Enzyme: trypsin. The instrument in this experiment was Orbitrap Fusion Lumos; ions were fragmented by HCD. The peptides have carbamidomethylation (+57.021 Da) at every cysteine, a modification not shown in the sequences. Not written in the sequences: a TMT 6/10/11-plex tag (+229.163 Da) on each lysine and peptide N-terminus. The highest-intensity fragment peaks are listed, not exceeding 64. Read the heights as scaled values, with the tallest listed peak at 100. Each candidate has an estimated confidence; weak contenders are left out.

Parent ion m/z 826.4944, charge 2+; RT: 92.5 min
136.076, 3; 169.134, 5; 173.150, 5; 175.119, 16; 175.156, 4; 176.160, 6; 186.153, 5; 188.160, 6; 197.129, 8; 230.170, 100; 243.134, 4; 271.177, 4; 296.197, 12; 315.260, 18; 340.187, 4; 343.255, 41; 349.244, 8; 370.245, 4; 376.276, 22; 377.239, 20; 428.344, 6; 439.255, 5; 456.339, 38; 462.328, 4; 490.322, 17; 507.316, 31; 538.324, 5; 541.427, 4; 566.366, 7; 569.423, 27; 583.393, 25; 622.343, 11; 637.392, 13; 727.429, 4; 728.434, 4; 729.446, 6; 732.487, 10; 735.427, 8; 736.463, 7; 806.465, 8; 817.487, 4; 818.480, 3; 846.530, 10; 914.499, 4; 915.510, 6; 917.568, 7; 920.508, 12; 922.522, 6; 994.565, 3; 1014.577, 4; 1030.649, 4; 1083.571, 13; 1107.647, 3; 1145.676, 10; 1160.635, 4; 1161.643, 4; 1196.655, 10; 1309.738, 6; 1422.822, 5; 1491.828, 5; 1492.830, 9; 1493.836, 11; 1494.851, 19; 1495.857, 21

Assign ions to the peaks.
ion	m/z
y1	376.28
y2	507.32
y3	622.34
y4	735.43
y5	806.47
y6	920.51
y7	1083.57
y8	1196.66
y9	1309.74
b1	343.26
b2	456.34
b3	569.42
b4	732.49
b5	846.53
b6	917.57
b7	1030.65
b8	1145.68
a1	315.26
a2	428.34
a3	541.43
parent-H2O^2+	817.49
Y immonium	136.08
intact tag	230.17

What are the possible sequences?
LLLYNALDMK, 99%

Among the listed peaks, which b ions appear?
b1, b2, b3, b4, b5, b6, b7 and b8.